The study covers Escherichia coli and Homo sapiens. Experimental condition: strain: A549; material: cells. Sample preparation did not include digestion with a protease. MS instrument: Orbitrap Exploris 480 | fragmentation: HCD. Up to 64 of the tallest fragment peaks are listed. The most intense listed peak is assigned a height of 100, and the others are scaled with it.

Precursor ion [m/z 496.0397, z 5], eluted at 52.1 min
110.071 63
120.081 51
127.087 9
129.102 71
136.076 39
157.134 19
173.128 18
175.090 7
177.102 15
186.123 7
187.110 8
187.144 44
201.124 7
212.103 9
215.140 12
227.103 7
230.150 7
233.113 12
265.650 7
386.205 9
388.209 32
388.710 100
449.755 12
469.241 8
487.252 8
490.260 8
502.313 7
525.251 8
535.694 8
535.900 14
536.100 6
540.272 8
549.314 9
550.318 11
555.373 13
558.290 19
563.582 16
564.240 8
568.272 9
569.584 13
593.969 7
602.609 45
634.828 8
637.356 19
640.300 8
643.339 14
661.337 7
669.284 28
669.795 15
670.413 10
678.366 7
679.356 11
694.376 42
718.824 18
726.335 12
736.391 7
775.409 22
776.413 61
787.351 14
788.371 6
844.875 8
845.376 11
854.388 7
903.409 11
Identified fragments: 233.11 is y2 +DV, 469.24 is y4 +VH, 525.25 is y13+++, 568.27 is y14+++ +E, 602.61 is y15+++ +C, 640.30 is y16+++ +L, 487.25 is b5, 558.29 is b6 +A, 903.41 is b9 +LCE, 540.27 is b6-H2O, 386.21 is int. KEGA, 110.07 is imm(H), 120.08 is imm(F)
What it could be: {"ATKEGALCEENMRGVRFDVHDV": "90%"}
PTMs: none
Formula: C103H166N32O35S2
Monoisotopic mass: 2475.1635 Da
Error: -0.5 ppm
Share of listed intensity explained: 23%
Bonds covered: 7 of 21
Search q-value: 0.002
Source protein: Elongation factor 2 (EEF2, P13639)
Organism: Homo sapiens
Residues whose order the peaks leave open: A1-G5, E10-D18, V19-H20, D21-V22